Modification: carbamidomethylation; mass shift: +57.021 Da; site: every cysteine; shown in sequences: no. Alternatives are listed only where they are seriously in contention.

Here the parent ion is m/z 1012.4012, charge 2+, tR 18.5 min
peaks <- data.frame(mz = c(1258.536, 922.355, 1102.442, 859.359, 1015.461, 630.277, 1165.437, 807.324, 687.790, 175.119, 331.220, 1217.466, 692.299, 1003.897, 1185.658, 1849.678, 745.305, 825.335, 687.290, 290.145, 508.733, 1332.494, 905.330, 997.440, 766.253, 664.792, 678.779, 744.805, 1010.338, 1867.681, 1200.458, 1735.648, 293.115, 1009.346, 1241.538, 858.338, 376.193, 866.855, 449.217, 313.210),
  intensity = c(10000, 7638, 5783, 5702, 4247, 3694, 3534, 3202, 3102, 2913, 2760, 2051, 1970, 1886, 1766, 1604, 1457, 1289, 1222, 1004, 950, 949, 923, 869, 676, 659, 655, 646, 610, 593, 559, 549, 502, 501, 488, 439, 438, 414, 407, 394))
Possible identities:
1. RYEQDDN[Deamidated]GADGYGYEDR | high, 99%
PTMs: deamidation on N7; Elemental formula: C83H114N24O36; Theoretical neutral mass: 2022.7828 Da; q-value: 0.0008; Source protein: Uncharacterized protein (SMACR_02856, A0A8S8ZPR3); Taxon: Sordaria macrospora; Observed mass: 2022.788 Da; Residues whose order the peaks leave open: Y2-E3, Q4-D5, G8-D10, G11-E15
Fragment assignments:
m/z 175.119: y1
m/z 290.145: y2
m/z 293.115: internal YE
m/z 449.217: b3
m/z 692.299: b5
m/z 807.324: b6
m/z 859.359: y7
m/z 905.330: b7-NH3
m/z 922.355: b7
m/z 1102.442: y10
m/z 1165.437: b10
m/z 1217.466: y11
m/z 1332.494: y12
m/z 1849.678: b16
m/z 1867.681: y16

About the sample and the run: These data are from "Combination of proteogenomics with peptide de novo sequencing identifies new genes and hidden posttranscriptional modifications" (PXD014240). Species sampled: Sordaria macrospora. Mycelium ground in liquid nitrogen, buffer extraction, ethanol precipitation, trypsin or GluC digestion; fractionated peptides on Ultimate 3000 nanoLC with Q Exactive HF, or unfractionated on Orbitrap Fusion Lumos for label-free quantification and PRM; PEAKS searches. The sample: strain: R19027 (wild type); genotype: wild type; genome: PRJNA391581; material: mycelium; time: 7 days; medium: BMM liquid medium; method: trypsin digestion, pH 8. Peptides were produced with trypsin as the protease.